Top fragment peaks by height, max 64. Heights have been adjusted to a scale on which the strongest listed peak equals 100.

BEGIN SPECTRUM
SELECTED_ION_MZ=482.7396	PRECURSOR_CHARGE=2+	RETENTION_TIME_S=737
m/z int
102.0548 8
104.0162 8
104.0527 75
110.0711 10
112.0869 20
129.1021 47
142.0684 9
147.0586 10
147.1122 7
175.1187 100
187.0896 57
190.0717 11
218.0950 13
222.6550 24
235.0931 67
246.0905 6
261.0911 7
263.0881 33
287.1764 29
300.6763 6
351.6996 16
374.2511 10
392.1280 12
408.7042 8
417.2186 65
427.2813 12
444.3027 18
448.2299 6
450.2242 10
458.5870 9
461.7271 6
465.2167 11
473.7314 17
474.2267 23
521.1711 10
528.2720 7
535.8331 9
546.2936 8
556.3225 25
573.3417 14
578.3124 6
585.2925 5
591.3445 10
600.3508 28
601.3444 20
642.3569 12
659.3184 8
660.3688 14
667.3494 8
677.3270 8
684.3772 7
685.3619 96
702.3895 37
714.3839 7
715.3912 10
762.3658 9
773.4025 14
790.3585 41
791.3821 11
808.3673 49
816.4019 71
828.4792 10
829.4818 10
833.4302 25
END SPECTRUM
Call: MMEELRR (0.99)
PTMs: none | Chemical formula: C38H69N13O12S2 | Theoretical neutral mass: 963.4630 Da | Matched intensity: 62% | Protein match: dITP/XTP pyrophosphatase (Amuc_0959, B2UQQ6) | Protein positions: 116-122 | Protein's organism: Akkermansia muciniphila | Measured neutral mass: 963.465 Da | Order taken from the database: L5-R6
Annotated peaks:
m/z 102.0548: immonium E
m/z 104.0527: immonium M
m/z 112.0869: immonium R-NH3
m/z 175.1187: y1
m/z 235.0931: a2
m/z 261.0911: int ME
m/z 263.0881: b2
m/z 287.1764: y4++
m/z 351.6996: y5++
m/z 392.1280: b3
m/z 408.7042: y6-NH3++
m/z 417.2186: y6++
m/z 427.2813: y3-NH3
m/z 444.3027: y3
m/z 473.7314: parent-H2O++
m/z 474.2267: parent-NH3++
m/z 521.1711: b4
m/z 556.3225: y4-NH3
m/z 573.3417: y4
m/z 684.3772: y5-H2O
m/z 685.3619: y5-NH3
m/z 702.3895: y5
m/z 762.3658: a6
m/z 790.3585: b6
m/z 816.4019: y6-NH3
m/z 833.4302: y6

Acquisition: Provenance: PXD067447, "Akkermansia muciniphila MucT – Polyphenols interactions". Taxonomy: Akkermansia muciniphila ATCC BAA-835. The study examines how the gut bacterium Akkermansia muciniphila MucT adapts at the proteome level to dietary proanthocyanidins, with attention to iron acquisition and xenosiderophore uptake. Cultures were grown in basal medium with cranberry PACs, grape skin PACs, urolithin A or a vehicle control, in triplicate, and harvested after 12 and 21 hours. Experimental condition: strain: MucT (ATCC BAA-835); material: cells; medium: basal medium; treatment: vehicle control; time: 21 h. Proteins were subjected to digestion with trypsin. Spectra were acquired by HCD fragmentation; the instrument was Orbitrap Exploris 480.